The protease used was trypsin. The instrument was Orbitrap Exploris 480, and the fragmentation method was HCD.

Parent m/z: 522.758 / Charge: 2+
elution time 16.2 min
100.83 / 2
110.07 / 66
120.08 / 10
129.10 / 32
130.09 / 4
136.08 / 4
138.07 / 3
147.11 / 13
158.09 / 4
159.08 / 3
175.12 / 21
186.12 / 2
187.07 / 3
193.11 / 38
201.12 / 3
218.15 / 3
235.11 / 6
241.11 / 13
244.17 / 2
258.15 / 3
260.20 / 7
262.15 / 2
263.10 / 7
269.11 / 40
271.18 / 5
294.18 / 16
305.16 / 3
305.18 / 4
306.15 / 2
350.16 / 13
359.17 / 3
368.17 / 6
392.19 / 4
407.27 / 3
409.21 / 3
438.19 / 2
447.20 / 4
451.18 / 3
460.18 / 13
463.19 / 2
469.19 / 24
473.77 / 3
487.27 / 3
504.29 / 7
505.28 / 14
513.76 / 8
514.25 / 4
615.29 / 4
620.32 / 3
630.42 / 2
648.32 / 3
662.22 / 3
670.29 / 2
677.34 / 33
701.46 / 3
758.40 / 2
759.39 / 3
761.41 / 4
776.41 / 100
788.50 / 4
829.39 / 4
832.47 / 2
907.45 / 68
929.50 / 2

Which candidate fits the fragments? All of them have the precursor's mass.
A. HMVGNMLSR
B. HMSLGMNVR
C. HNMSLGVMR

The answer is A, HMVGNMLSR. The counts of b and y ions that match are 10 for A, 4 for B and 2 for C.

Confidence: very high
Explained peaks:
110.07,H immonium
158.09,y1-NH3
175.12,y1
201.12,int. LS
241.11,a2
262.15,y2
269.11,b2
350.16,b3-H2O
359.17,int. NML
368.17,b3
392.19,b7²⁺
620.32,y5
670.29,b6
677.34,y6
758.40,y7-H2O
759.39,y7-NH3
776.41,y7
907.45,y8